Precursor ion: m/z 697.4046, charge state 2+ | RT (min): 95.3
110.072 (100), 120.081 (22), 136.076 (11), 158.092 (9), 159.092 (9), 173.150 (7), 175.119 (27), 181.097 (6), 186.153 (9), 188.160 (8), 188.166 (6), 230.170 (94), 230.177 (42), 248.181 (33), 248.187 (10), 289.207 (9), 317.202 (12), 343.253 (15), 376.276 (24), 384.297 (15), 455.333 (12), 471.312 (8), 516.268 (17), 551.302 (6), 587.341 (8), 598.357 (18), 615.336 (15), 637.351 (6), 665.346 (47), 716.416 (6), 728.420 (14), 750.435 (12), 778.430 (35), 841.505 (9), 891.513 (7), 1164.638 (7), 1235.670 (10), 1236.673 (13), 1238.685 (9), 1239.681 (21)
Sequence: (+229.16)-SFSNLITNLR 99%
Calculated mass: 1392.7928 Da; Error: +1.3 ppm; Bonds covered: 6 of 9; Source protein: ATP-binding cassette sub-family C member 4 (ABCC4, O15439); Residues: 294-303; Taxon: Homo sapiens; Neutral mass: 1392.795 Da
Marked peaks:
110.072 100 n/a
120.081 22 immonium F
136.076 11 n/a
158.092 9 y1-NH3+
159.092 9 n/a
173.150 7 n/a
175.119 27 y1+
181.097 6 n/a
186.153 9 n/a
188.160 8 n/a
188.166 6 n/a
230.170 94 whole tag
230.177 42 n/a
248.181 33 n/a
248.187 10 n/a
289.207 9 a1+
317.202 12 b1+
343.253 15 n/a
376.276 24 n/a
384.297 15 n/a
455.333 12 n/a
471.312 8 n/a
516.268 17 n/a
551.302 6 b3+
587.341 8 n/a
598.357 18 n/a
615.336 15 n/a
637.351 6 a4+
665.346 47 b4+
716.416 6 n/a
728.420 14 n/a
750.435 12 a5+
778.430 35 b5+
841.505 9 n/a
891.513 7 b6+
1164.638 7 n/a
1235.670 10 n/a
1236.673 13 n/a
1238.685 9 n/a
1239.681 21 n/a

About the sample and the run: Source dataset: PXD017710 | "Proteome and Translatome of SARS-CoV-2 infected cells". Source species: Homo sapiens. Protein cleavage by trypsin. Measured on Q Exactive HF (HCD).